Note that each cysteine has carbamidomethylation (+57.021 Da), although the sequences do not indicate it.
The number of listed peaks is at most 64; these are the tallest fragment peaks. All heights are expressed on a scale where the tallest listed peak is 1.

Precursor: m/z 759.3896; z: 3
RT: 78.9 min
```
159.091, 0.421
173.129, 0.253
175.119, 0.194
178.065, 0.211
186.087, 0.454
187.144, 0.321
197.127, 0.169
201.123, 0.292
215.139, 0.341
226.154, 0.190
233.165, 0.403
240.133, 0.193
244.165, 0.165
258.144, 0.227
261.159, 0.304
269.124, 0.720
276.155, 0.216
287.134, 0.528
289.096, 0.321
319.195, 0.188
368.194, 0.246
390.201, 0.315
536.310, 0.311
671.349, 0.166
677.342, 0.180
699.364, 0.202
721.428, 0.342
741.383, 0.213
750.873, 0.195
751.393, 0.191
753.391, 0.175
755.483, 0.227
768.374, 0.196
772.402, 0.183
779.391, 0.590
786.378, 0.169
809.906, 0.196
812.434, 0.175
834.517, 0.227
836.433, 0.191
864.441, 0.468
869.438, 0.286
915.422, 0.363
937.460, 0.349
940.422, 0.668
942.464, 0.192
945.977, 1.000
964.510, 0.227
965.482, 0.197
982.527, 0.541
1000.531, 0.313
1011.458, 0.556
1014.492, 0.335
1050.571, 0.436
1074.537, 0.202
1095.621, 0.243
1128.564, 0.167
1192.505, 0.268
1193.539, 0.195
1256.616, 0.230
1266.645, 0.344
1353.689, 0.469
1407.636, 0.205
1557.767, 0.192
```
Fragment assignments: [(186.087, "b_2"), (258.144, "y_2-H2O"), (269.124, "b_3-H2O"), (276.155, "y_2"), (287.134, "b_3"), (368.194, "b_4-H2O"), (390.201, "FIE internal"), (536.310, "y_4"), (677.342, "y_12²⁺"), (721.428, "y_6"), (750.873, "y_13²⁺"), (753.391, "prec-H2O³⁺"), (779.391, "y_14²⁺"), (834.517, "y_7"), (864.441, "y_16²⁺"), (937.460, "y_17-NH3²⁺"), (945.977, "y_17²⁺"), (1050.571, "y_9"), (1266.645, "y_11"), (1353.689, "y_12"), (1557.767, "y_14")]
Top candidate: ANTVYGLGFSSESELGKFIEK 99%
Mods: none | Elemental formula: C103H158N24O34 | Error: +4.3 ppm | Intensity explained: 41% | Bond coverage: 13 of 20 | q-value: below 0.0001 | Source protein: WH1 domain-containing protein (A0A7M7G7H3) | Taxon: Nasonia vitripennis

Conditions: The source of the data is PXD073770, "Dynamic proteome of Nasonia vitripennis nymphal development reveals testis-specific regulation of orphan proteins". Material from Nasonia vitripennis was analysed. Protease for the digest: trypsin. Spectrometer: Q Exactive HF.